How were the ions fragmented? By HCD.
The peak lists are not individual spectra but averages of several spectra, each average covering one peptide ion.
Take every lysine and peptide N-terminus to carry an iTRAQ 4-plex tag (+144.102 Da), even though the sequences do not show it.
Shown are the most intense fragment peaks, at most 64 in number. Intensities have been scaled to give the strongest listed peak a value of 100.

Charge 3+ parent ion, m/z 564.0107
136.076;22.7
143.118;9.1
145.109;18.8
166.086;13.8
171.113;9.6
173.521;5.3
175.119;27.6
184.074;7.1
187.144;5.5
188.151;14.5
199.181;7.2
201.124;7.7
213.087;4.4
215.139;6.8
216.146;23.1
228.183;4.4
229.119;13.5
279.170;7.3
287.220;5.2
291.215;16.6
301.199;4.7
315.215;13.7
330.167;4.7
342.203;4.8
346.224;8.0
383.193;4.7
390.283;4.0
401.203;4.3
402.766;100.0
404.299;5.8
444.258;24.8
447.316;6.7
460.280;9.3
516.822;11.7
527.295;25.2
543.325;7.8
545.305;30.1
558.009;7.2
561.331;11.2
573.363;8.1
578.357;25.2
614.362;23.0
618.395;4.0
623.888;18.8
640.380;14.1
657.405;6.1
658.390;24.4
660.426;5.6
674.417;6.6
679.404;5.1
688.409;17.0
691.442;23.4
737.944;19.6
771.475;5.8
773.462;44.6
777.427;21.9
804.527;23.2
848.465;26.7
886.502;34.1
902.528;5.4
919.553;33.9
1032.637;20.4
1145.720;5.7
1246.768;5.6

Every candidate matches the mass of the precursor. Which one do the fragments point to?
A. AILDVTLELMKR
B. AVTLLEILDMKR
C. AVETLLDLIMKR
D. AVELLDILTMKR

Select C (AVETLLDLIMKR). Matched fragment ions of the b and y series: 7 for A, 10 for B, 24 for C and 11 for D.

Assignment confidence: very strong
Peak annotations: 175.119: y(1) | 447.316: y(2) | 578.357: y(3) | 691.442: y(4) | 346.224: y(4)^2 | 804.527: y(5) | 402.766: y(5)^2 | 919.553: y(6) | 460.280: y(6)^2 | 1032.637: y(7) | 516.822: y(7)^2 | 1145.720: y(8) | 573.363: y(8)^2 | 1246.768: y(9) | 623.888: y(9)^2 | 688.409: y(10)^2 | 737.944: y(11)^2 | 216.146: b(1) | 315.215: b(2) | 444.258: b(3) | 545.305: b(4) | 658.390: b(5) | 771.475: b(6) | 886.502: b(7) | 561.331: y(3)-NH3 | 674.417: y(4)-NH3 | 902.528: y(6)-NH3 | 679.404: y(10)-H2O^2 | 527.295: b(4)-H2O | 640.380: b(5)-H2O | 188.151: a(1) | 287.220: a(2) | 558.009: prec-H2O^3 | 187.144: int(TL-CO) | 201.124: int(VE-CO) | 215.139: int(TL) | 229.119: int(VE) | 330.167: int(VET) | 342.203: int(LLD) | 145.109: intact tag